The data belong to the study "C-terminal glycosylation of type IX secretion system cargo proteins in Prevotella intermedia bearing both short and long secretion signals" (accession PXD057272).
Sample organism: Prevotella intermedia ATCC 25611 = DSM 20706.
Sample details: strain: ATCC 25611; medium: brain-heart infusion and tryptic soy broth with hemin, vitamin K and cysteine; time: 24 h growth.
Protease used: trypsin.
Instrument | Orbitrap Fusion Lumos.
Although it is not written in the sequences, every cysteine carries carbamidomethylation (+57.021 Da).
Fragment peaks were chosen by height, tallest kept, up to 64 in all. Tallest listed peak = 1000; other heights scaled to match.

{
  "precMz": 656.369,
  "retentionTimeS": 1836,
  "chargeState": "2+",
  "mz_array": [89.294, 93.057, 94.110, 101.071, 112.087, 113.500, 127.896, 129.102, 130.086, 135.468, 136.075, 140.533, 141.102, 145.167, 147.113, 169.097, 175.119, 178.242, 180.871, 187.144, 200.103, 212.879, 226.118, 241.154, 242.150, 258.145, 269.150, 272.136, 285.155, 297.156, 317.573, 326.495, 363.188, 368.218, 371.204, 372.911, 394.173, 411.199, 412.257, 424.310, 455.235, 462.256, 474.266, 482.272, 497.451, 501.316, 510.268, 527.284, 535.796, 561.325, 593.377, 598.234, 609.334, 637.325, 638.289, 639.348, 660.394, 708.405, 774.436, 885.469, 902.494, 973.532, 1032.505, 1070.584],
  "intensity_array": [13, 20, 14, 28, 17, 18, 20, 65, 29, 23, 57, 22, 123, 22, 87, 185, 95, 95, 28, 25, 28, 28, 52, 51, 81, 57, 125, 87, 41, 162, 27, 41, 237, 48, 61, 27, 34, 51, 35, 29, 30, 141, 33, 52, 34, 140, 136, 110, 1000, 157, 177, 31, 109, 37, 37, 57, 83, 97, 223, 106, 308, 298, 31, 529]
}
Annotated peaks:
mz,ion
147.113,y1
363.188,y3
462.256,y4
561.325,y5
660.394,y6
774.436,y7
902.494,y8
973.532,y9
1070.584,y10
535.796,y10^2+
242.150,b3
129.102,y1-H2O
130.086,y1-NH3
258.145,y2-H2O
885.469,y8-NH3
527.284,y10-NH3^2+
101.071,a2
141.102,internal PA-CO
169.097,internal PA
200.103,internal AQ
297.156,internal PAQ
411.199,internal PAQN
412.257,internal NVVV
510.268,internal PAQNV
609.334,internal PAQNVV
Possible peptides: {"AGLPAQNVVVSEK": "confident, 99%"}
PTMs: none
Molecular formula: C57H98N16O19
Monoisotopic mass: 1310.7194 Da
Intensity explained: 70%
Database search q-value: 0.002
Measured neutral mass: 1310.723 Da
Cleavage: one end was not made by the enzyme
Order not shown by the fragments: A1-L3, S11-E12